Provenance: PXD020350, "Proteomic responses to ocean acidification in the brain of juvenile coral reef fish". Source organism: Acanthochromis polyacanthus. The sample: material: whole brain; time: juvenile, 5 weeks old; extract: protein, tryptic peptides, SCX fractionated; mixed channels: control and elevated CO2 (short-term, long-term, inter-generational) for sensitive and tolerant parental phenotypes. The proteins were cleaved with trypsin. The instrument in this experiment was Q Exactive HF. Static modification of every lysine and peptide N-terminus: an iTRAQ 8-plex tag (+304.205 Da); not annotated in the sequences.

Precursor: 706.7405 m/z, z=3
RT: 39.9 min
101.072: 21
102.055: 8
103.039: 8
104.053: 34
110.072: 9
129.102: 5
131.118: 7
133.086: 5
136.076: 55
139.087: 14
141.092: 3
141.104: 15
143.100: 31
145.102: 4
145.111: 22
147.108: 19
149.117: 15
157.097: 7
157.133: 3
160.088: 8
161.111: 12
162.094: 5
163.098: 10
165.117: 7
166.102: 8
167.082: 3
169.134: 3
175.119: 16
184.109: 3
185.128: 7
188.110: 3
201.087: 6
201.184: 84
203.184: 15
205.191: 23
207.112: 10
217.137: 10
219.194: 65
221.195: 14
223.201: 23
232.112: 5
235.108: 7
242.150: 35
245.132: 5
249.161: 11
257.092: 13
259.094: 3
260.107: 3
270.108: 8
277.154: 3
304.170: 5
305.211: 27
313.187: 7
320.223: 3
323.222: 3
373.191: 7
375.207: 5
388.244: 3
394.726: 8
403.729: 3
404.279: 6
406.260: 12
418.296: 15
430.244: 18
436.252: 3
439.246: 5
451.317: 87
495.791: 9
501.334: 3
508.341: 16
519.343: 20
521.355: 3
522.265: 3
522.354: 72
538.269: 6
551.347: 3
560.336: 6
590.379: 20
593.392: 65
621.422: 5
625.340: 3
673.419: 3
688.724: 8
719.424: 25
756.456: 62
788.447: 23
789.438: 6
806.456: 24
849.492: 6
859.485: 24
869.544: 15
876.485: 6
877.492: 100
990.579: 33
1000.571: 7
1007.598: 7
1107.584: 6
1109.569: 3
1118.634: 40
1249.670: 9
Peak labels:
451.32	y1
522.35	y2
593.39	y3
756.46	y4
869.54	y5
1000.57	y6
406.26	b1
519.34	b2
590.38	b3
719.42	b4
806.46	b5
877.49	b6
990.58	b7
1118.63	b8
1249.67	b9
501.33	b2-H2O
788.45	b5-H2O
859.49	b6-H2O
849.49	a6
157.13	int LA-CO
185.13	int LA
201.09	int AE
207.11	int YA-CO
217.14	int ML-CO
232.11	int QM-CO
235.11	int YA
242.15	int LQ
245.13	int ML
249.16	int LY-CO
260.11	int QM
277.15	int LY
313.19	int ALQ
373.19	int LQM
101.07	Imm-Q
102.06	Imm-E
104.05	Imm-M
136.08	Imm-Y
305.21	tag ion
Candidate: TLAESALQMLYAAK (99%)
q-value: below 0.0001